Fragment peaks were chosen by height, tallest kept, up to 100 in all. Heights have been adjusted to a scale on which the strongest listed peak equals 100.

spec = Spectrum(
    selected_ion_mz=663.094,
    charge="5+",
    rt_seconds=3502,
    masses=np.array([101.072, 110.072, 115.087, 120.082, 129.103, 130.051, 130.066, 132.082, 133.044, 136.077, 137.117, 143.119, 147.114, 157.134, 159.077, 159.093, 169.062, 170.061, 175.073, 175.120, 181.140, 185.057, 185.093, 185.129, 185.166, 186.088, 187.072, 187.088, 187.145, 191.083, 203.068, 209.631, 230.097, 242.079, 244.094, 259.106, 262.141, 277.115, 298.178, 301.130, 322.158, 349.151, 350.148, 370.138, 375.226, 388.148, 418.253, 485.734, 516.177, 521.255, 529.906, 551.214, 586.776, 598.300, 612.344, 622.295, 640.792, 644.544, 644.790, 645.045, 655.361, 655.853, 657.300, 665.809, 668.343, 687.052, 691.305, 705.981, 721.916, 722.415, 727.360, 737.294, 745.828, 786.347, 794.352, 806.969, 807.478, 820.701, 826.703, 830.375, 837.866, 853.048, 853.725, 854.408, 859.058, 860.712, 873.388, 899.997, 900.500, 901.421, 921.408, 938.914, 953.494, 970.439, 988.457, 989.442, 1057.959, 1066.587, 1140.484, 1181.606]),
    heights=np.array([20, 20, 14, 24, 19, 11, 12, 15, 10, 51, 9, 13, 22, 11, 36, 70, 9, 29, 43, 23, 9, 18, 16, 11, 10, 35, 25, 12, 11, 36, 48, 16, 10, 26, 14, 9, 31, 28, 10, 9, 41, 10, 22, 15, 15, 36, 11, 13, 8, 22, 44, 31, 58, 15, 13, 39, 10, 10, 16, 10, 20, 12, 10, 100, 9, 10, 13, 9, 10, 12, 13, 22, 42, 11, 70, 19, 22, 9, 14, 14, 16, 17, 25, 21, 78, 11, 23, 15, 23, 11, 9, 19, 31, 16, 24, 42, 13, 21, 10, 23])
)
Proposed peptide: DSGQYWPSIYHTMASPC[+57.0215]SAMAYHHDSRR (firm)
Molecular formula: C142H203N43O44S3 | Calculated monoisotopic mass: 3310.4131 Da | Cleavages seen: 19 of 27 | Protein: WD repeat and FYVE domain-containing protein 1 (WDFY1, Q8IWB7) | Organism: Homo sapiens | Order not fixed by the main ion series: D1-S2, G3-Q4, S8-Y10, Y22-D25, S26-R27
Annotation: 101.072 (imm(Q)) | 110.072 (imm(H)) | 133.044 (imm(C(cam))) | 136.077 (imm(Y)) | 159.077 (internal-AS) | 159.093 (imm(W)) | 175.073 (a2) | 175.120 (y1) | 185.057 (b2-H2O) | 185.093 (internal-PS) | 186.088 (internal-GQ) | 203.068 (b2) | 209.631 (y3 2+) | 242.079 (b3-H2O) | 298.178 (internal-PSI) | 301.130 (internal-YH) | 349.151 (internal-GQY) | 370.138 (b4-H2O) | 388.148 (b4) | 418.253 (y3) | 485.734 (y7 2+) | 521.255 (y8 2+) | 529.906 (y13 3+) | 551.214 (b5) | 586.776 (y9 2+) | 598.300 (internal-PSIYH) | 622.295 (y10 2+) | 657.300 (y11-NH3 2+) | 665.809 (y11 2+) | 737.294 (b6) | 745.828 (y12 2+) | 794.352 (y13 2+) | 826.703 (y21 3+) | 837.866 (y14 2+) | 859.058 (y22 3+) | 873.388 (y15 2+) | 938.914 (y16 2+) | 989.442 (y17 2+) | 1057.959 (y18 2+)

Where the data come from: The material is from Homo sapiens. Enzymatic digestion was performed using trypsin. The peptide ions were fragmented by HCD.